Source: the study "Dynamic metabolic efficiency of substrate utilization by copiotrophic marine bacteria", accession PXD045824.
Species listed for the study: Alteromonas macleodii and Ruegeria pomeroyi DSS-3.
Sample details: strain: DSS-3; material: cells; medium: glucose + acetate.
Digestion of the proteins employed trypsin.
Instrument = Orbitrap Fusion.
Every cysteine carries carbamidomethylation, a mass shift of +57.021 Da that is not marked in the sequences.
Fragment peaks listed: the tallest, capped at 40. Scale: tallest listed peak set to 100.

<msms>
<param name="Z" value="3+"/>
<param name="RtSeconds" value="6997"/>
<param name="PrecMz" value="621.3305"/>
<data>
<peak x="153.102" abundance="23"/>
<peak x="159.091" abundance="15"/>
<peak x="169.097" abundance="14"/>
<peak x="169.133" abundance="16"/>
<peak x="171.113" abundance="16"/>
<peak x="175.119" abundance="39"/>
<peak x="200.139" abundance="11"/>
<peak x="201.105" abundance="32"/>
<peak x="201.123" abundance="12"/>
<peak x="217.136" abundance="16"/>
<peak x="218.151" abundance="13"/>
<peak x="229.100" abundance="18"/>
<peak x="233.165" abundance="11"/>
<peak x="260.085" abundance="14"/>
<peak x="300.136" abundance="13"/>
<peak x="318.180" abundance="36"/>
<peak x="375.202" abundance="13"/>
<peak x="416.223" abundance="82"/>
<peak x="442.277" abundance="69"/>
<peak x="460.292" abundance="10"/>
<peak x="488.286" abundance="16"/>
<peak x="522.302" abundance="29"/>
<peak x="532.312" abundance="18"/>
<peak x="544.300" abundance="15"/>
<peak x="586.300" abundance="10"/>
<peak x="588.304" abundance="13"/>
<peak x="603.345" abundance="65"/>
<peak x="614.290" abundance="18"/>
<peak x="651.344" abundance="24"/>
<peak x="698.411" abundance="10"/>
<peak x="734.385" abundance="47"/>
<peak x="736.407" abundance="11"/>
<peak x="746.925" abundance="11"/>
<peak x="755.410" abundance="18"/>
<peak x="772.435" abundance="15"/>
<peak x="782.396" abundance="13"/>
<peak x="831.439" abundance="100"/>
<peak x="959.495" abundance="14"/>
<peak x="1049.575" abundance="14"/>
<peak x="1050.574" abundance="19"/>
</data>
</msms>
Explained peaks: y2+ at 218.15 | y5+ at 532.31 | y6+ at 603.35 | y7+ at 734.39 | y8+ at 831.44 | y8++ at 416.22 | y10+ at 959.50 | b2+ at 171.11 | b3+ at 318.18 | b5+ at 488.29 | b8+ at 772.44 | y2-H2O+ at 200.14 | y2-NH3+ at 201.12 | b2-H2O+ at 153.10 | b8-NH3+ at 755.41 | a5+ at 460.29 | internal AP at 169.10 | internal PM-CO at 201.11 | internal PM at 229.10 | internal APM at 300.14 | internal GFIG at 375.20
Peptide matches:
  IGFIGLGNMGAPMASNLAK: 0.90
Molecular formula: C82H136N22O23S2
Calculated monoisotopic mass: 1860.9590 Da
Intensity explained: 62%
Bond coverage: 10 of 18
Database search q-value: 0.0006
Neutral mass: 1860.970 Da
Stretches of unproven order: I1-G2, I4-G5, L6-N8, G10-A11, S15-L17, A18-K19